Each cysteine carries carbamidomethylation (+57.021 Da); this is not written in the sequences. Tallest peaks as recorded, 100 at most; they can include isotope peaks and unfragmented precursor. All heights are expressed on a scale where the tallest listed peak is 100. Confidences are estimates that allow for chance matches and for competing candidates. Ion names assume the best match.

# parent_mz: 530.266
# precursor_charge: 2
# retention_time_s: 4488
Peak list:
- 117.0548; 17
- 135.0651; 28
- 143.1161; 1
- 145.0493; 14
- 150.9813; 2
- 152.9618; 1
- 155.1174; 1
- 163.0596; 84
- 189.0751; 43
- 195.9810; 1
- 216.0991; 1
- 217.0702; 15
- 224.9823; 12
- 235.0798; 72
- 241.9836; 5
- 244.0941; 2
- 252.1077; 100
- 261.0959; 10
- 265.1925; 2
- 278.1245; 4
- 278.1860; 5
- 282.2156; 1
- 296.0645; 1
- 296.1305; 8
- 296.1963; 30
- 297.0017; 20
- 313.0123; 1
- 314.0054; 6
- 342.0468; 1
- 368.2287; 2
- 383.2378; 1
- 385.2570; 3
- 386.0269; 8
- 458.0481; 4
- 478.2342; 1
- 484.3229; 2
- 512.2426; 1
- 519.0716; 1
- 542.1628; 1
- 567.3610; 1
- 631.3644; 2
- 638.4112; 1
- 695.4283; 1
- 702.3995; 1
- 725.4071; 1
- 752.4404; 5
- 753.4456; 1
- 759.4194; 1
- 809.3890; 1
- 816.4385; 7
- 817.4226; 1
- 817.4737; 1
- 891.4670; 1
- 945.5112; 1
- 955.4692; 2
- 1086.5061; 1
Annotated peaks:
- 385.2570: y3 +PLR
- 484.3229: y4 +V
- 631.3644: y5 +M[Oxidation]
- 702.3995: y6 +A
- 759.4194: y7 +G
- 816.4385: y8 +G
- 244.0941: b2 +NE
- 368.2287: y3-NH3
- 567.3610: y5-CH4SO
- 752.4404: y8-CH4SO
- 216.0991: a2
- 753.4456: y8-CH4SO 13C
Possible identities:
1. NEGGAM[Oxidation]VPLR, 90%
PTMs: oxidation on M6; Intensity explained: 5%; Bonds covered: 6 of 9; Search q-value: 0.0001

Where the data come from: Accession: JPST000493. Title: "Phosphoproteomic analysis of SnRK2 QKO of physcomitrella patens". The proteins had been digested by trypsin. Measured on TripleTOF 5600.